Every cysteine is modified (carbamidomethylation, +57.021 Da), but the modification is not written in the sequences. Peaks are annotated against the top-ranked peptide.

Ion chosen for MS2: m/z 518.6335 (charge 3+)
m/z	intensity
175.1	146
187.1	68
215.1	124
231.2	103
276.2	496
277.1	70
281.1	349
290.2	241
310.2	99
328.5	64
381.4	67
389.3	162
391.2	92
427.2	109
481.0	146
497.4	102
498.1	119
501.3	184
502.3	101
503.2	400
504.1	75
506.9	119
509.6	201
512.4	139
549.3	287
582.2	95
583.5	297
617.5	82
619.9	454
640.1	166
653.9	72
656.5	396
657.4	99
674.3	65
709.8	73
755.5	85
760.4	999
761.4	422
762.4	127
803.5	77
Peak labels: {"175.1": "y1", "276.2": "b2", "389.3": "b3", "427.2": "y12+++", "512.4": "y4", "583.5": "y11++", "640.1": "y12++", "656.5": "y6", "657.4": "y6 iso1", "755.5": "y7"}
Candidate sequences:
1) M(ox)KLPVLTVGSHLSR, probability 90%
Modifications: oxidation on M1
Elemental formula: C68H120N20O19S
Matched intensity: 28%
Backbone bonds with an ion: 6 of 13
Organism: Cutibacterium granulosum
Residues whose order the peaks leave open: M1-K2, P4-T7, G9-S10, H11-S13

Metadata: Sample species: Cutibacterium granulosum DSM 20700. For digestion, trypsin was used. Mass spectrometer Orbitrap Fusion Lumos, fragmentation CID. Fragments were measured at unit resolution, so match them within 0.5 m/z.